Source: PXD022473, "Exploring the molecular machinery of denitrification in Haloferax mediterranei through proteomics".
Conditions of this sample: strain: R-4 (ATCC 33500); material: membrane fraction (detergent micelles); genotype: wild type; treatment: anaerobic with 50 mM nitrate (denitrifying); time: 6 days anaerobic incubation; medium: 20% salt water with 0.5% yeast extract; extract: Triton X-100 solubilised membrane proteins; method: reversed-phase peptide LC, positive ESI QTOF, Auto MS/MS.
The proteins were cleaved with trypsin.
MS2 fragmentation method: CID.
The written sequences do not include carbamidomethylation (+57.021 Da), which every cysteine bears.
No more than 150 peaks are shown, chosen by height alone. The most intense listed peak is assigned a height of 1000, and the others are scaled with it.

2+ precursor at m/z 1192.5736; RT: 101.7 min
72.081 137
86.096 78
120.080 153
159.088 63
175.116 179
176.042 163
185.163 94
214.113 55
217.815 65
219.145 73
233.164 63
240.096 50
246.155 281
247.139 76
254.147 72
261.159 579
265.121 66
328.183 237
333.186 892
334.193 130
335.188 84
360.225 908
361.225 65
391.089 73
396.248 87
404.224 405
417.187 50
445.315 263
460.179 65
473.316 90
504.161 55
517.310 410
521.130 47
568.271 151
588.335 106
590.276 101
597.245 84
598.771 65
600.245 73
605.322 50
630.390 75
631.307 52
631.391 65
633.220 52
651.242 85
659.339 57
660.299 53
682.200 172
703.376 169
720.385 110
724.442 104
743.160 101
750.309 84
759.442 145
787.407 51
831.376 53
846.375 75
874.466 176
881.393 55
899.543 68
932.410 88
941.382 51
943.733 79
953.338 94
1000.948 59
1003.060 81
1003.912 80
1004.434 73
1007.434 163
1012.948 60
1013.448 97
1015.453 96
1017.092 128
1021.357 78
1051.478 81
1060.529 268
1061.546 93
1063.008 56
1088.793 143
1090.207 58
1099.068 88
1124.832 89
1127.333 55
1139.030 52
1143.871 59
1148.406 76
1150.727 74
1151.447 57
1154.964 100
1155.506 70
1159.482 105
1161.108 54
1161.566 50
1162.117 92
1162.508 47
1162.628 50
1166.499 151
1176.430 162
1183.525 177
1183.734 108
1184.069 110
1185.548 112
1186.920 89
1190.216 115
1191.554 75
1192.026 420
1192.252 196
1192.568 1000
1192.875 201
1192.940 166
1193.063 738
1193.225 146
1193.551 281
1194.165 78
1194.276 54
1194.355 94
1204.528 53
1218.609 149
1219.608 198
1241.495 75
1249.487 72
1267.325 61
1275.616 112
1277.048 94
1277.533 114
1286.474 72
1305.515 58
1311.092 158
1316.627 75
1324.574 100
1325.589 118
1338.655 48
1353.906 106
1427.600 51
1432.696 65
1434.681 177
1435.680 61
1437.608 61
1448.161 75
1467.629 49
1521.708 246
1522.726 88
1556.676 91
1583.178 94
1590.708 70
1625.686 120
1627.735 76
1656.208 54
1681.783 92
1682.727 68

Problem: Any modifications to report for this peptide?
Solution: No reportable modification.

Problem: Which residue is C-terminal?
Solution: Residue: arginine (R).

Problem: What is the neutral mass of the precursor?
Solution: The neutral mass is 2383.133 Da, from (m/z − 1.00728) × 2.

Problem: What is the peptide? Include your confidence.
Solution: IFVIDDCSTDGTWDEILASAR
Match confidence: 0.90

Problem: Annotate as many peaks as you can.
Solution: 72.081 imm(V), 86.096 imm(L/I), 120.080 imm(F), 175.116 y1, 233.164 a2, 246.155 y2, 261.159 b2, 328.183 int. VID, 333.186 y3, 360.225 b3, 361.225 b3 isotope, 391.089 int. DDC, 404.224 y4, 445.315 a4, 460.179 int. DGTW, 473.316 b4, 517.310 y5, 588.335 b5, 630.390 y6, 703.376 b6, 759.442 y7, 874.466 y8, 932.410 b8-H2O, 1004.434 y18-NH3^2+, 1012.948 y18^2+, 1013.448 y18^2+ isotope, 1051.478 b9, 1060.529 y9, 1161.566 y10, 1166.499 b10, 1183.525 prec-H2O^2+, 1218.609 y11, 1219.608 y11 isotope, 1316.627 y12-NH3, 1324.574 b12, 1325.589 b12 isotope, 1434.681 y13, 1435.680 y13 isotope, 1521.708 y14, 1625.686 b14

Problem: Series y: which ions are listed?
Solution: y1, y2, y3, y4, y5, y6, y7, y8, y9, y10, y11, y13, y14 and y18.

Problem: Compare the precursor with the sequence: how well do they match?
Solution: The calculated m/z comes out at 1192.5574, for an error of +13.6 ppm.

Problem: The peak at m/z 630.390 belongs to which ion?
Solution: m/z 630.390: y6, the last 6 residues (ILASAR), charge 1+.

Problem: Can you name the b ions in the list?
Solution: b2, b3, b4, b5, b6, b9, b10, b12 and b14.